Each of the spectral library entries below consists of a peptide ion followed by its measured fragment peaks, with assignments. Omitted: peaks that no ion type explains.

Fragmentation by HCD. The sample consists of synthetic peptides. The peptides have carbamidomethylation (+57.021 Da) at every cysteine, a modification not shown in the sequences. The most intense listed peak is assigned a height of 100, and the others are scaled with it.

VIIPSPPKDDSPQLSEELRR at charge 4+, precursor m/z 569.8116
[
m/z: 157.10; rel: 5; ion: internal PS-CO
m/z: 167.08; rel: 2; ion: internal PS-H2O
m/z: 175.12; rel: 2; ion: y1
m/z: 183.15; rel: 2; ion: internal IP-CO
m/z: 185.09; rel: 6; ion: internal PS
m/z: 185.16; rel: 32; ion: a2
m/z: 211.14; rel: 2; ion: internal IP
m/z: 213.16; rel: 30; ion: b2
m/z: 298.18; rel: 1; ion: internal IPS
m/z: 323.21; rel: 1; ion: internal PPK
m/z: 326.24; rel: 2; ion: b3
m/z: 488.50; rel: 5; ion: y17++++
m/z: 488.75; rel: 5; ion: y17++++ isotope
m/z: 524.94; rel: 1; ion: y13+++
m/z: 553.26; rel: 1; ion: internal PPKDD
m/z: 557.29; rel: 9; ion: y14+++
m/z: 564.31; rel: 2; ion: y9++
m/z: 589.64; rel: 100; ion: y15+++
m/z: 607.83; rel: 8; ion: y10++
m/z: 618.65; rel: 12; ion: y16+++
m/z: 651.00; rel: 23; ion: y17+++
m/z: 665.34; rel: 5; ion: y11++
m/z: 688.70; rel: 19; ion: y18+++
m/z: 722.86; rel: 5; ion: y12++
m/z: 786.90; rel: 3; ion: y13++
m/z: 835.43; rel: 19; ion: y14++
m/z: 875.45; rel: 1; ion: y15-NH3++
m/z: 883.96; rel: 12; ion: y15++
m/z: 927.47; rel: 8; ion: y16++
m/z: 976.00; rel: 5; ion: y17++
]
Confidence: 99%

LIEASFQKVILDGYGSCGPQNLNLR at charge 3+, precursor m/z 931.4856
[
m/z: 136.08; rel: 21; ion: Y immonium
m/z: 175.12; rel: 24; ion: y1
m/z: 199.18; rel: 73; ion: a2
m/z: 227.18; rel: 43; ion: b2
m/z: 288.20; rel: 20; ion: y2
m/z: 356.22; rel: 15; ion: b3
m/z: 402.25; rel: 46; ion: y3
m/z: 427.25; rel: 12; ion: b4
m/z: 427.75; rel: 26; ion: y7++
m/z: 456.26; rel: 21; ion: y8++
m/z: 515.33; rel: 27; ion: y4
m/z: 536.27; rel: 33; ion: y9++
m/z: 579.79; rel: 10; ion: y10++
m/z: 608.30; rel: 12; ion: y11++
m/z: 629.37; rel: 28; ion: y5
m/z: 689.83; rel: 10; ion: y12++
m/z: 718.34; rel: 10; ion: y13++
m/z: 757.43; rel: 9; ion: y6
m/z: 789.41; rel: 12; ion: b7
m/z: 854.48; rel: 59; ion: y7
m/z: 911.51; rel: 100; ion: y8
m/z: 917.51; rel: 10; ion: b8
m/z: 925.81; rel: 13; ion: prec-NH3+++
m/z: 1016.58; rel: 38; ion: b9
m/z: 1071.54; rel: 42; ion: y9
m/z: 1129.66; rel: 34; ion: b10
m/z: 1158.57; rel: 25; ion: y10
m/z: 1183.60; rel: 10; ion: y21++
m/z: 1198.57; rel: 9; ion: y11-NH3
m/z: 1215.59; rel: 71; ion: y11
m/z: 1219.12; rel: 11; ion: y22++
m/z: 1242.75; rel: 15; ion: b11
m/z: 1274.64; rel: 8; ion: y23-H2O++
m/z: 1275.13; rel: 15; ion: y23-NH3++
m/z: 1283.64; rel: 30; ion: y23++
m/z: 1357.77; rel: 13; ion: b12
m/z: 1435.67; rel: 17; ion: y13
m/z: 1550.70; rel: 15; ion: y14
]
Confidence: 99%